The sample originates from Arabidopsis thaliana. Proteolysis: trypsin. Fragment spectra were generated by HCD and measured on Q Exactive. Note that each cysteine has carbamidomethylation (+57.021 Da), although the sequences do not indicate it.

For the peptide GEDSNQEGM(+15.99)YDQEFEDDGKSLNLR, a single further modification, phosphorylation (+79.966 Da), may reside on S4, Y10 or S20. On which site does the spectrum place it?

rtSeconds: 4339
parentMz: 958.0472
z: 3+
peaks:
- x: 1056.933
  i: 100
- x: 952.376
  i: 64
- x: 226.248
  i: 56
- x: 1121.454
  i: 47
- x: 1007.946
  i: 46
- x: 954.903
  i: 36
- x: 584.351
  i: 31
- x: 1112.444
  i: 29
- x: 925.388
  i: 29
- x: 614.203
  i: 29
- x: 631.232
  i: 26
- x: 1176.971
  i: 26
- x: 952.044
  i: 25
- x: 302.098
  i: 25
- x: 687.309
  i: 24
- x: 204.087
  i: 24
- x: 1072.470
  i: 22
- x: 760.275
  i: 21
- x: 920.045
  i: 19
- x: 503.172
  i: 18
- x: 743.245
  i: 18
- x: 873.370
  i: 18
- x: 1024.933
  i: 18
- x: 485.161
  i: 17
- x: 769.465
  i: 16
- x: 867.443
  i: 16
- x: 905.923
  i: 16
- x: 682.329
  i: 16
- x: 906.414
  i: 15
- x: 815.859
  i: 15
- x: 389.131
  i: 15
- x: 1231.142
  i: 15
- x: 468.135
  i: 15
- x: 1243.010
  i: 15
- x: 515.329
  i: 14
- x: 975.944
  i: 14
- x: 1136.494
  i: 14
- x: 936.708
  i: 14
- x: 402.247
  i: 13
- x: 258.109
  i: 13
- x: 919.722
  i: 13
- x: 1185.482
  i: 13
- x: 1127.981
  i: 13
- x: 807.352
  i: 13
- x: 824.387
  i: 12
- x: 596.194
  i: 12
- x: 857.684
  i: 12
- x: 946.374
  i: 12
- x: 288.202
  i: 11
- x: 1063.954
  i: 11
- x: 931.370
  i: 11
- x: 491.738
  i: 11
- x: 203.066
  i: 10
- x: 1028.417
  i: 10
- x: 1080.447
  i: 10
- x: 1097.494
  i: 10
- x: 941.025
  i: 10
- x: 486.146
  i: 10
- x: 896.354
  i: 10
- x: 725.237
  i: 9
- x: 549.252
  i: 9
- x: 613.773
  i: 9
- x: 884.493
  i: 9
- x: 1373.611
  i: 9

The site is S20, and the peptide is written GEDSNQEGM(+15.99)YDQEFEDDGKS(+79.97)LNLR. y(11)++ at 687.309, y(7)+ at 867.443 and y(14)++ at 873.370 can be explained by S20 but not by Y10. Fits S20, not S4: y(15)++ at 954.903, y(17)++ at 1056.933 and y(18)++ at 1121.454.

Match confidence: almost certain, 99%
Peak labels: internal DS at 203.066; internal QE at 258.109; y(2)+ at 288.202; b(3)+ at 302.098; b(4)+ at 389.131; y(3)+ at 402.247; b(5)-H2O+ at 485.161; b(5)-NH3+ at 486.146; y(8)++ at 491.738; b(5)+ at 503.172; y(4)+ at 515.329; y(9)++ at 549.252; y(5)-H3PO4+ at 584.351; y(10)++ at 613.773; b(6)-NH3+ at 614.203; b(6)+ at 631.232; y(5)+ at 682.329; y(11)++ at 687.309; b(7)-NH3+ at 743.245; b(7)+ at 760.275; y(7)-H3PO4+ at 769.465; y(13)-NH3++ at 807.352; y(13)++ at 815.859; y(14)-H3PO4++ at 824.387; y(21)+++ at 857.684; y(7)+ at 867.443; y(14)++ at 873.370; y(8)-H3PO4+ at 884.493; y(15)-H3PO4++ at 905.923; parent-H3PO4+++ at 925.388; parent-CH4SO+++ at 936.708; parent-H2O+++ at 952.044; parent-NH3+++ at 952.376; y(15)++ at 954.903; y(17)-H3PO4++ at 1007.946; y(17)-CH4SO++ at 1024.933; y(16)++ at 1028.417; y(17)++ at 1056.933; y(18)-H3PO4++ at 1072.470; y(9)+ at 1097.494; y(18)-H2O++ at 1112.444; y(18)++ at 1121.454; y(19)-H3PO4++ at 1136.494; y(19)-NH3++ at 1176.971; y(19)++ at 1185.482; y(11)+ at 1373.611